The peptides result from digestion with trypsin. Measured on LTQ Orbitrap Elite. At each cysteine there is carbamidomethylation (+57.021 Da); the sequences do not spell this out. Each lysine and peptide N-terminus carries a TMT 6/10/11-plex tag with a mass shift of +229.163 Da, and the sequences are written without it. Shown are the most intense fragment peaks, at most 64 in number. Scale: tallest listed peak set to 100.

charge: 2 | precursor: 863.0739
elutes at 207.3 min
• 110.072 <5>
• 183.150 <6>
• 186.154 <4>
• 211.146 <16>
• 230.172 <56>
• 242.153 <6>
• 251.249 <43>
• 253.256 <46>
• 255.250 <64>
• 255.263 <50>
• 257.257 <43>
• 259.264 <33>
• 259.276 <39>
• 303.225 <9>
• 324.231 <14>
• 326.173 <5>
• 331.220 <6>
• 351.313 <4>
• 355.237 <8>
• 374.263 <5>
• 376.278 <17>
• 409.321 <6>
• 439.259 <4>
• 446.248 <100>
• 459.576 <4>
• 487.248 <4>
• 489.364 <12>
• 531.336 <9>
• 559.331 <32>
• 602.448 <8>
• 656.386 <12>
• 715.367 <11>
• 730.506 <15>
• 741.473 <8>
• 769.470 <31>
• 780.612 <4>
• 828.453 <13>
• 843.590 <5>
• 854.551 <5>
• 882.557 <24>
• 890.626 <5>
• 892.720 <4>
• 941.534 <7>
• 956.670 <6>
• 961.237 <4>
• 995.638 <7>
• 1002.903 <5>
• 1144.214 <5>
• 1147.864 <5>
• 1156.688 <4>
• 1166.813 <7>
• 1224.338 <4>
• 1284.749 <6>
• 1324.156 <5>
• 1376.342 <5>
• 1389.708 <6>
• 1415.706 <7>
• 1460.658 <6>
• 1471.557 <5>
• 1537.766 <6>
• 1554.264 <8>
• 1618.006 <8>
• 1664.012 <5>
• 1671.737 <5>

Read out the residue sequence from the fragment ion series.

Precursor (2+) at m/z 863.0739: neutral mass 1724.133 Da.

Start at 19.018 (water plus a proton) and follow the y series from the C-terminus:
y1 376.278: +357.260 = K(+229.16)
y2 489.364: +113.086 = L/I
y3 602.448: +113.084 = L/I
y4 730.506: +128.058 = Q
y5 843.590: +113.084 = L/I
y6 956.670: +113.080 = L/I
y8 1166.813: +210.143 = a gap (could be L/I + P, in either order)
From the last y ion to the intact peptide (MH+): 558.33 = an unresolved gap

Starting from a proton (1.007), the b series reads from the N-terminus:
b1 331.220: +330.213 = T with the terminal +229.16
b2 446.248: +115.028 = D
b3 559.331: +113.083 = L/I
b4 656.386: +97.055 = P
b5 769.470: +113.084 = L/I
b6 882.557: +113.087 = L/I
b7 995.638: +113.081 = L/I

Result: TDLPLLLQLLK, 1724.122 Da (calculated). The steps do not tell L from I, so the letters chosen there are not shown by the ladders.

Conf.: 0.99
Labelled peaks:
intact tag	230.17
a1	303.23
internal-LPL	324.23
internal-DLP	326.17
b1	331.22
internal-LLQ	355.24
y1	376.28
internal-DLPL	439.26
b2	446.25
y2	489.36
a3	531.34
b3	559.33
y3	602.45
b4	656.39
y4	730.51
a5	741.47
b5	769.47
y5	843.59
b6	882.56
y6	956.67
b7	995.64
y8	1166.81